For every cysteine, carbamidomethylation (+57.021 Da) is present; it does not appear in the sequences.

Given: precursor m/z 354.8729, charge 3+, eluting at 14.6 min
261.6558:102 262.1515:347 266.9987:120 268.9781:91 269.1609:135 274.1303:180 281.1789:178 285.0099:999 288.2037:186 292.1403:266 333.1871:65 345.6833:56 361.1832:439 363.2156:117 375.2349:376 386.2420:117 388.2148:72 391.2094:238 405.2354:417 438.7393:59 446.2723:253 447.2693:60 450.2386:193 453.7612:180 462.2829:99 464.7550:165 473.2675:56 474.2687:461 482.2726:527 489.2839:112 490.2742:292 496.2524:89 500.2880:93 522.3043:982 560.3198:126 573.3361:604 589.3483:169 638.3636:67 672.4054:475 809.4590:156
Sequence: VGPHVVIEGR - 99%
Formula: C47H79N15O13
Calculated monoisotopic mass: 1061.5982 Da
Mass error: -1.2 ppm
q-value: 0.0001
Source protein: Acyl-[acyl-carrier-protein]--UDP-N-acetylglucosamine O-acyltransferase (lpxA, Q1D387)
Position in protein: 40-49
Species: Myxococcus xanthus
Neutral mass: 1061.597 Da
Fragment ions:
292.1403,int GPH
361.1832,y3
363.2156,a4
391.2094,b4
405.2354,y7 2+
453.7612,y8 2+
462.2829,a5
473.2675,y9-H2O 2+
474.2687,y4
482.2726,y9 2+
490.2742,b5
573.3361,y5
589.3483,b6
672.4054,y6
809.4590,y7

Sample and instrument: Organism: Myxococcus xanthus DK 1622. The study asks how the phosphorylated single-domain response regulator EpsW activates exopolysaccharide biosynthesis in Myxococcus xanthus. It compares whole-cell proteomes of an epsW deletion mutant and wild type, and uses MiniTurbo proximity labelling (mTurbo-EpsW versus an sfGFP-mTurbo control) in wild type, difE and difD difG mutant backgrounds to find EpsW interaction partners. Sample details: strain: DK1622 background; material: cells. Enzyme: trypsin. The instrument in this experiment was Orbitrap Exploris 480; ions were fragmented by HCD.